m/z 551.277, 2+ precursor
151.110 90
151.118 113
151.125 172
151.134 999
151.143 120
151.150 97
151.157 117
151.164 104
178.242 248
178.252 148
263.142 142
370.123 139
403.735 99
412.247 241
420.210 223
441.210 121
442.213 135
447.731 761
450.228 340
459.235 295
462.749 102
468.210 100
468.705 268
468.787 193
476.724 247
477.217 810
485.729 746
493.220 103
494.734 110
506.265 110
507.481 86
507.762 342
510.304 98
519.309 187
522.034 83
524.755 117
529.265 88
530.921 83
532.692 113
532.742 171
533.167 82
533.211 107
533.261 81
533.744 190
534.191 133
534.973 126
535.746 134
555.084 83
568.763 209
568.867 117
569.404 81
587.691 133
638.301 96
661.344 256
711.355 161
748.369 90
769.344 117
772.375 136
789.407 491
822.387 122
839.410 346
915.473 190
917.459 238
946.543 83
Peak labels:
263.142 y2
420.210 b7²⁺
441.210 b4
459.235 y7²⁺
476.724 b8-H2O²⁺
477.217 b8-NH3²⁺
485.729 b8²⁺
507.762 y8²⁺
661.344 y5
711.355 b6
772.375 y6-NH3
789.407 y6
822.387 b7-NH3
839.410 b7
917.459 y7
Putative peptide: SPQQNRQML
Conf.: 99%
Mods: none | Calculated monoisotopic mass: 1100.5397 Da | Intensity explained: 37% | Cleavages seen: 7 of 8 | Neutral mass: 1100.539 Da | Order not fixed by the main ion series: N5-R6

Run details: This sample is of Homo sapiens origin. Conditions of this sample: material: CD34-enriched hematopoietic progenitor cells from mobilized blood; clinical group: benign (no hematological malignancy); extract: HLA class I peptides (W6/32 immunoaffinity); method: nano-LC-MS/MS, Orbitrap Fusion Lumos, CID, positive. The peptides were not produced by a protease digestion step. Fragment ions were generated by CID.